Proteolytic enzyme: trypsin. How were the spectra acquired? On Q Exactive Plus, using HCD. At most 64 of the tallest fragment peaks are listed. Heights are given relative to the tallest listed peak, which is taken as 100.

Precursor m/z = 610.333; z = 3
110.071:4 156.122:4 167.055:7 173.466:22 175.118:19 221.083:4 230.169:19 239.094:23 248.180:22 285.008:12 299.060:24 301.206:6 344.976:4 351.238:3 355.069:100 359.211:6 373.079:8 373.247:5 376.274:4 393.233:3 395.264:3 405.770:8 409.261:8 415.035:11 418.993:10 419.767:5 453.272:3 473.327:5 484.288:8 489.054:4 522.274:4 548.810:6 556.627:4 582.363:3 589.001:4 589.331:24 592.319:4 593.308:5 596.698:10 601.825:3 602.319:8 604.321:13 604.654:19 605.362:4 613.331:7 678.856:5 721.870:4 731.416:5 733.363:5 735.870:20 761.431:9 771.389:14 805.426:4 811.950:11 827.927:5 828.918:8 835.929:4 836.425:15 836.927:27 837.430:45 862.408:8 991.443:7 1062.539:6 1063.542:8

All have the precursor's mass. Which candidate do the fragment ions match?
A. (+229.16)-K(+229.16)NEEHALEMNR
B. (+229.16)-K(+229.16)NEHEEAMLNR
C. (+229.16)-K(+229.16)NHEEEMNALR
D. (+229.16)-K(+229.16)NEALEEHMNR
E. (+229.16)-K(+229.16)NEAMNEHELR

The answer is (+229.16)-K(+229.16)NHEEEMNALR, option C.

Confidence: 90%
Fragment assignments:
175.12  y1
604.32  y5
733.36  y6
862.41  y7
991.44  y8
351.24  b2^2+
419.77  b3^2+
484.29  b4^2+
548.81  b5^2+
613.33  b6^2+
678.86  b7^2+
735.87  b8^2+
771.39  b9^2+
827.93  b10^2+
604.65  precursor-NH3^3+
110.07  imm(H)
230.17  whole tag